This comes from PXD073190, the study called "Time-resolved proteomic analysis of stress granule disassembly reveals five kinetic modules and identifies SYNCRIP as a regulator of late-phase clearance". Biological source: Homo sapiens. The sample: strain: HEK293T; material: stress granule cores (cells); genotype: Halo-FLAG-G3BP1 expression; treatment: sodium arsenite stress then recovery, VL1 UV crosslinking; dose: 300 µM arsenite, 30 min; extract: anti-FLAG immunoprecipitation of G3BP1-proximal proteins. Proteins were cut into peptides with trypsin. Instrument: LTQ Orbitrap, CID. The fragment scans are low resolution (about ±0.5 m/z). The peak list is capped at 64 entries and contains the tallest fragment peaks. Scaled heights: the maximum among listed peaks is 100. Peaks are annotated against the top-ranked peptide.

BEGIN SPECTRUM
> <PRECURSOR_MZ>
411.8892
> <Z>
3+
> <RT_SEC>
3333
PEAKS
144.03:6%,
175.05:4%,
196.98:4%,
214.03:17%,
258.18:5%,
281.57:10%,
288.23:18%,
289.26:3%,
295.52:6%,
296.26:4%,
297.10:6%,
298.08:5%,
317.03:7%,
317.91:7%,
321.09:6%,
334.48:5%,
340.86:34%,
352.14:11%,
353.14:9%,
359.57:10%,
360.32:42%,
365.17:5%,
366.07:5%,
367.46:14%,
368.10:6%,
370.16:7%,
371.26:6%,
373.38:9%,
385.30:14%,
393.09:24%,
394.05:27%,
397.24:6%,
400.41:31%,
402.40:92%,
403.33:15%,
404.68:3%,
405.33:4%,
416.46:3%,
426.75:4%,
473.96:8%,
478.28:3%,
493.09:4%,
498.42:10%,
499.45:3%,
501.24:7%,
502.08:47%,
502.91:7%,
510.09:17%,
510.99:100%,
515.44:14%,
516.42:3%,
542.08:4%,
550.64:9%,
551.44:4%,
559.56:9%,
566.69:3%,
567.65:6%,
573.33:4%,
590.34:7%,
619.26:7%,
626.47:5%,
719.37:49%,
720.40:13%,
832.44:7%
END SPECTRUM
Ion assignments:
y9 2+: 510.99
y3: 402.40
b7: 719.37
b7 2+: 360.32
y2: 288.23
b2: 214.03
y3 M+1: 403.33
y4: 515.44
y3-NH3: 385.30
b7 M+1: 720.40
y4-NH3: 498.42
b8: 832.44
b4-NH3: 365.17
y1: 175.05
y7 2+: 426.75
y4 M+1: 516.42
y4-NH3 M+1: 499.45
Candidates:
#1 VNPALAELNLR with an aluminium ion in place of three protons (+23.958 Da); the site is not settled [90%]
Source protein: Ribonuclease inhibitor (RNH1, P13489)